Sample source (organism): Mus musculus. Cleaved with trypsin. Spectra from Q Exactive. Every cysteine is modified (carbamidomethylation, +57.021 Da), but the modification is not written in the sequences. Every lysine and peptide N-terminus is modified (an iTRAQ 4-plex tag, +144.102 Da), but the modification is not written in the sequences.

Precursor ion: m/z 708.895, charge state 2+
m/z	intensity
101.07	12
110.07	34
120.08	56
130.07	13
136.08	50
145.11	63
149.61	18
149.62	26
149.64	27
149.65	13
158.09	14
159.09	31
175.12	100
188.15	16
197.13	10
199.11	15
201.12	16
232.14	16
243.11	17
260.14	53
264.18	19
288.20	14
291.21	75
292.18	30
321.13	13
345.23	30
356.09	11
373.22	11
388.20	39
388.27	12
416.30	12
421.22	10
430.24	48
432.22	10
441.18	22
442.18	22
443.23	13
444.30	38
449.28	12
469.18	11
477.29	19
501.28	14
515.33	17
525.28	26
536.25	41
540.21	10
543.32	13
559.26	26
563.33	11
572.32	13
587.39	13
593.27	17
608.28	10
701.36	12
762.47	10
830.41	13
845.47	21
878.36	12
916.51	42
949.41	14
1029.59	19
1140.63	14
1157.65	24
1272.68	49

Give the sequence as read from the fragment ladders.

The precursor's neutral mass is 1415.775 Da, given m/z 708.895 and charge 2+.

y series, C-terminal end first, starting from the mass of water plus a proton (19.018):
y1 175.12: +156.10 = R
y2 288.20: +113.08 = L/I
y ion 587.39: +299.19 = a stretch of undetermined residues
y ion 845.47: +258.08 = possibly E + E
y ion 916.51: +71.04 = A
y ion 1029.59: +113.08 = L/I
y ion 1157.65: +128.06 = Q
Intact peptide (MH+) less the final y ion: 259.13 = D with the terminal +144.10

b series, N-terminal residue first, counted from a proton (1.007):
b1 260.14: +259.13 = D with the terminal +144.10
b2 388.20: +128.06 = Q
b3 501.28: +113.08 = L/I
b4 572.32: +71.04 = A
b5 701.36: +129.04 = E
b6 830.41: +129.05 = E

Putting the steps together: DQLAEE<gap 299.19>LR. This is not a full sequence. L stands for leucine or isoleucine, which have the same mass.

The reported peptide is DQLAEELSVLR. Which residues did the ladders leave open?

299.19: LSV, 299.185 by calculation
Whole peptide: calculated 1415.774 Da, measured 1415.775.

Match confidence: 99%
Peak assignments: imm. Q 101.07, intact tag 145.11, y1-17 158.09, y1 175.12, a1 232.14, b1 260.14, y2 288.20, b2 388.20, b3 501.28, b4 572.32, y5 587.39, b5 701.36, b6 830.41, y7 845.47, y8 916.51, y9 1029.59, y10-17 1140.63, y10 1157.65